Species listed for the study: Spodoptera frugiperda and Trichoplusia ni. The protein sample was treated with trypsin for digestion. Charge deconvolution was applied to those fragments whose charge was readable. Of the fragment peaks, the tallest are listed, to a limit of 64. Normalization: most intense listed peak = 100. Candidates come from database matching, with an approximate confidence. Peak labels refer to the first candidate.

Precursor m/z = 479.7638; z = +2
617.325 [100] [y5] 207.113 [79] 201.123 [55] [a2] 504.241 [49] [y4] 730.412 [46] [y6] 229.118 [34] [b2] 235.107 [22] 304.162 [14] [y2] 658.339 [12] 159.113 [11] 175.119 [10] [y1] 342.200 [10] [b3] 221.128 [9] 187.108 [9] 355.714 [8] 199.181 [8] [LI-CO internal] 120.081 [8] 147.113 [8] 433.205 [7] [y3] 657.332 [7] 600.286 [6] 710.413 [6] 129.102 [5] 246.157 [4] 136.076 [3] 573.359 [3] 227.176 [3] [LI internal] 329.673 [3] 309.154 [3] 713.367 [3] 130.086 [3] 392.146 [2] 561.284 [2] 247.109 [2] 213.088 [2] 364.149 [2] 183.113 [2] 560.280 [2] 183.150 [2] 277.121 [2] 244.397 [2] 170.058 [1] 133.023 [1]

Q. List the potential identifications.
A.
#1 DLILAEER | near certain, 99%

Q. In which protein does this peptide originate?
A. Active breakpoint cluster region-related protein (LOC113499010, A0A7E5W3B9, Trichoplusia ni), residues 772 to 779.

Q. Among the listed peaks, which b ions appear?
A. b2 and b3.

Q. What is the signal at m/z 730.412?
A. m/z: 730.412 | Ion: y6 | Description: the last 6 residues (ILAEER), charge 1+